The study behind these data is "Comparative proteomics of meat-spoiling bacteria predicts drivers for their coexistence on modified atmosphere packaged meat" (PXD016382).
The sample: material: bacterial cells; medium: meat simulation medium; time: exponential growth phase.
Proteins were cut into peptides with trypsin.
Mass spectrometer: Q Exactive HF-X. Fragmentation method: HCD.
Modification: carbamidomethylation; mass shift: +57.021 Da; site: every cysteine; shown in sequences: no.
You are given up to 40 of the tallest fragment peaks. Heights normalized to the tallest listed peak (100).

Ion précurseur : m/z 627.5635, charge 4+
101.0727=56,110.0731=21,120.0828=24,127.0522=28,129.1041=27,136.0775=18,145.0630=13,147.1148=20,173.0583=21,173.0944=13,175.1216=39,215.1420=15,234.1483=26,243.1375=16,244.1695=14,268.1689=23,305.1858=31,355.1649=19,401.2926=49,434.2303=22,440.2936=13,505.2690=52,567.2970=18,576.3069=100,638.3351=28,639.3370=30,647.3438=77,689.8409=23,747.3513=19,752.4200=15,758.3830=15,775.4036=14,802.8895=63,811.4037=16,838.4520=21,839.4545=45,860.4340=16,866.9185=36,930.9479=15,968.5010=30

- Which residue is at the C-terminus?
  Lysine (K).

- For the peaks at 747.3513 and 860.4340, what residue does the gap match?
  The difference is 113.0827, which corresponds to leucine or isoleucine (L/I), residue mass 113.0841.

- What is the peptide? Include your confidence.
  GDSYRPAIFFHSPEQQAAAEASK
Confidence: confident, 99%

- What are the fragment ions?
  147.1148 = y1 +K, 234.1483 = y2 +S, 305.1858 = y3 +A, 434.2303 = y4 +E, 505.2690 = y5 +A, 576.3069 = y6 +A, 647.3438 = y7 +A, 775.4036 = y8 +Q, 173.0583 = b2 +GD, 747.3513 = b7, 860.4340 = b8 +I, 689.8409 = b12(2+), 802.8895 = b14(2+) +PE, 866.9185 = b15(2+) +Q, 930.9479 = b16(2+) +Q, 129.1041 = y1-18, 758.3830 = y8-17, 145.0630 = a2, 355.1649 = internal-PEQ, 101.0727 = immonium Q, 110.0731 = immonium H, 120.0828 = immonium F, 136.0775 = immonium Y